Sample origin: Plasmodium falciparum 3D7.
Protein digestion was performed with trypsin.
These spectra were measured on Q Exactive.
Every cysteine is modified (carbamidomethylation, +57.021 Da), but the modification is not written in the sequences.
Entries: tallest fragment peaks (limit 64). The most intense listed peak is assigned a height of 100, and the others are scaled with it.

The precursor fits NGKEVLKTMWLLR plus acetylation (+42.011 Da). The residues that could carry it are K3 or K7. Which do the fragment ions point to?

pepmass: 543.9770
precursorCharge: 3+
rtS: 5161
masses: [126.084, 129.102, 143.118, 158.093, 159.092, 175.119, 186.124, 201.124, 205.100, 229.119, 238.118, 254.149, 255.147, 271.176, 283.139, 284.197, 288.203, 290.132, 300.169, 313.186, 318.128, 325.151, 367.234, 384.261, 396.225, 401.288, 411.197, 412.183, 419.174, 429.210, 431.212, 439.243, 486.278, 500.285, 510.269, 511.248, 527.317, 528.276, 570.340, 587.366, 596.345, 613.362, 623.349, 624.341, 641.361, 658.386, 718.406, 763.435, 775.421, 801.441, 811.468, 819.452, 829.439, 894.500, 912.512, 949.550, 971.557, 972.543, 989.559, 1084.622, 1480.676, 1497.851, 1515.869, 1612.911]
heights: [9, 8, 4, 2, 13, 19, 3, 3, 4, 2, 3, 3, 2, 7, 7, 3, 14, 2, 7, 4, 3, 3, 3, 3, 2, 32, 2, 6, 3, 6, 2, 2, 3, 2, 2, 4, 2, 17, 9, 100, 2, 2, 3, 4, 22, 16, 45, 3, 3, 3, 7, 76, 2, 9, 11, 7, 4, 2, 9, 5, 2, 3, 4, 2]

The modification must be on K7, not on K3, to fit b5 at 528.276, b6 at 641.361 and y7 at 989.559. Site assignment: K7 (NGKEVLK[+42.0106]TMWLLR).

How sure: high
Peak identities: imm K(ac) (143.118), y1-NH3 (158.093), imm W (159.092), y1 (175.119), int. GK (186.124), int. EV-CO (201.124), int. EV (229.119), y2-NH3 (271.176), b3-NH3 (283.139), int. LK[+42.0106] (284.197), y2 (288.203), int. MW-CO (290.132), b3 (300.169), int. MW (318.128), y3-NH3 (384.261), y3 (401.288), b4-H2O (411.197), b4-NH3 (412.183), int. TMW (419.174), b4 (429.210), int. MWL (431.212), y7-H2O^2+ (486.278), a5 (500.285), b5-H2O (510.269), b5-NH3 (511.248), b5 (528.276), y4-NH3 (570.340), y4 (587.366), a6 (613.362), b6-H2O (623.349), b6-NH3 (624.341), b6 (641.361), y5 (718.406), y6-H2O (801.441), b7 (811.468), y6 (819.452), b8-H2O (894.500), b8 (912.512), y7-H2O (971.557), y7-NH3 (972.543), y7 (989.559), y8-H2O (1084.622), y12-H2O (1497.851), y12 (1515.869)